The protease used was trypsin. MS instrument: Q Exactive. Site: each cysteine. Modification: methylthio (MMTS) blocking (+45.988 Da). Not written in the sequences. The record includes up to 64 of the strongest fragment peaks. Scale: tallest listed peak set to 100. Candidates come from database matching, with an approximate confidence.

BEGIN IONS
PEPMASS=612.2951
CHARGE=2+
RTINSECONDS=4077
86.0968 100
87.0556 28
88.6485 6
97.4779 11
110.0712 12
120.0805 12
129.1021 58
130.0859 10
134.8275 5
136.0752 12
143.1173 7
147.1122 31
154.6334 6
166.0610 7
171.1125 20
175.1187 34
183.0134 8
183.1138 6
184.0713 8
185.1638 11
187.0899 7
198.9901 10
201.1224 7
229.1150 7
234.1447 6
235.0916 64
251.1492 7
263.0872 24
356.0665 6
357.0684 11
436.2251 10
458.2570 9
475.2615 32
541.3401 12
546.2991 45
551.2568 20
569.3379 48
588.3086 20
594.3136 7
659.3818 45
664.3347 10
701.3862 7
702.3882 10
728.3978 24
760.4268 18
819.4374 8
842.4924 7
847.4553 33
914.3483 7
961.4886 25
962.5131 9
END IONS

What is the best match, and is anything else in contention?
CLNSTLAATQR [secure]

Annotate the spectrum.
86.0968 [imm L/I] | 87.0556 [imm N] | 175.1187 [y1] | 235.0916 [a2] | 263.0872 [b2] | 475.2615 [y4] | 546.2991 [y5] | 659.3818 [y6] | 760.4268 [y7] | 847.4553 [y8]